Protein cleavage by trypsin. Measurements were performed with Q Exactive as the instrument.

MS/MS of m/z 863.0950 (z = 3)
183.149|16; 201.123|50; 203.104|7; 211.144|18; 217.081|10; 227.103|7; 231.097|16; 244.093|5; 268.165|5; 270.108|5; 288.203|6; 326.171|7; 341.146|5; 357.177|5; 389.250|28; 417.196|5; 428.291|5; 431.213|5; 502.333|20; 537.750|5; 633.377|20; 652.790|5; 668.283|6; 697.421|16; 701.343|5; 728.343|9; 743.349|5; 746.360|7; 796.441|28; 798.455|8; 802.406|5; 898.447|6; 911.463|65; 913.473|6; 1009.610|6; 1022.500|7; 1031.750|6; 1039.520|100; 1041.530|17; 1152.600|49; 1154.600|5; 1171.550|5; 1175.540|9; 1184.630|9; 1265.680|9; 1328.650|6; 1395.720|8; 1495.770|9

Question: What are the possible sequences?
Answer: TVSESELSTSATELLQDYMLTLR
Assignment confidence: secure

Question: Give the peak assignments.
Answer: 1039.520 [y8]; 911.463 [y7]; 201.123 [b2]; 1152.600 [y9]; 389.250 [y3]; 796.441 [y6]; 502.333 [y4]; 633.377 [y5]; 231.097 [internal TE]; 217.081 [internal SE]; 728.343 [b7-18]; 1175.540 [b12-18]; 1265.680 [y10]; 1495.770 [y12]; 203.104 [internal TE-28]; 746.360 [b7]; 1022.500 [y8-17]; 288.203 [y2]; 244.093 [internal QD]; 357.177 [internal LQD]; 417.196 [b4]; 431.213 [internal ELST]

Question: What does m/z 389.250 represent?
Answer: The annotation at m/z 389.250 is y3, which stands for the last 3 residues (TLR), charge 1+.

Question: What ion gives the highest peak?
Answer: m/z 1039.520 is due to y8, that is, the last 8 residues (QDYMLTLR), charge 1+.

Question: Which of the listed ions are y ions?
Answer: y2, y3, y4, y5, y6, y7, y8, y9, y10 and y12.

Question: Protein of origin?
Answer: Cerebral cavernous malformations protein 2 homolog (Ccm2, Q8K2Y9), residues 294 to 316.